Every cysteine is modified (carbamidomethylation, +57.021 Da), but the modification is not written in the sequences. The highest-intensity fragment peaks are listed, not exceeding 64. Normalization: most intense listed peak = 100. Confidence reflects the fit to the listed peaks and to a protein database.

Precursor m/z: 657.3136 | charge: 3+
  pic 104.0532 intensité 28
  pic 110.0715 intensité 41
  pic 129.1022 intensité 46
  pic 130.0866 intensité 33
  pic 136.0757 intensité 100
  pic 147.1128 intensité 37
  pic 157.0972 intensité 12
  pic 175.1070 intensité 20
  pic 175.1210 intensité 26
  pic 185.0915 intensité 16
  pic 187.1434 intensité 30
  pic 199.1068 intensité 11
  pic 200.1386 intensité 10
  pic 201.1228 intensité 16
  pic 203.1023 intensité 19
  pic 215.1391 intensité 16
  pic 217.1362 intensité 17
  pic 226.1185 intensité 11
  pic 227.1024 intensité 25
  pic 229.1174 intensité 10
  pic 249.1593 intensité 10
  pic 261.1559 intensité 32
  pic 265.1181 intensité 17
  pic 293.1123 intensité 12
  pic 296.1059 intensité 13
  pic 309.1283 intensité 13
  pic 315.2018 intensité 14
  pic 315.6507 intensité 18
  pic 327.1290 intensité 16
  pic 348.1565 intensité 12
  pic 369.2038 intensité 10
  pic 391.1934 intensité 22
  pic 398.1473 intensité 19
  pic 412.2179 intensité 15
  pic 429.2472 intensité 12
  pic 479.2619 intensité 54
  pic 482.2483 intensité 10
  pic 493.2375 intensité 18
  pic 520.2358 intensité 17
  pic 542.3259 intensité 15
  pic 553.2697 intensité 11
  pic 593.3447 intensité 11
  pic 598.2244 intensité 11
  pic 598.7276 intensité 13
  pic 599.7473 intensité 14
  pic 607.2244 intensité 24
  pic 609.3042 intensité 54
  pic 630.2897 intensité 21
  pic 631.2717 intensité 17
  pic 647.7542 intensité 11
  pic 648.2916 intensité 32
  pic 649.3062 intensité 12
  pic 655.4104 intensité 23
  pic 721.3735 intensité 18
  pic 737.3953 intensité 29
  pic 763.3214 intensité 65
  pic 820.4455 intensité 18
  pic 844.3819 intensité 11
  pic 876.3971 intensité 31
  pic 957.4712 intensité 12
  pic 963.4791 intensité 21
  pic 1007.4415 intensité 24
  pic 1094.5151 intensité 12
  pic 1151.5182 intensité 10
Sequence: ITTIHGNPEMIDQESER
Est. probability: 0.99
Mods: none | Calculated monoisotopic mass: 1968.9211 Da | Precursor mass error: -1.1 ppm | Intensity explained: 35% | Bonds covered: 9 of 16 | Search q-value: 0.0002 | Order not fixed by the main ion series: I1-T2, T3-N7, P8-E9, S15-E16
Peak annotations: y1 (175.1210), y3 (391.1934), y4 (520.2358), y5 (648.2916), y6 (763.3214), y7 (876.3971), y8 (1007.4415), b2 (215.1391), b7 (737.3953), b7²⁺ (369.2038), b9 (963.4791), b9²⁺ (482.2483), b10 (1094.5151), y5-H2O (630.2897), y5-NH3 (631.2717), y5-H2O²⁺ (315.6507), a2 (187.1434), internal-HGN (309.1283), immonium M (104.0532), immonium H (110.0715)

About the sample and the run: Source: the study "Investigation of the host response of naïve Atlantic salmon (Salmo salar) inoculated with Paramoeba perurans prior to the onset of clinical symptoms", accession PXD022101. Origin (species): Salmo salar. The sample: material: blood serum. For digestion, trypsin was used. Data were collected with HCD fragmentation on Q Exactive.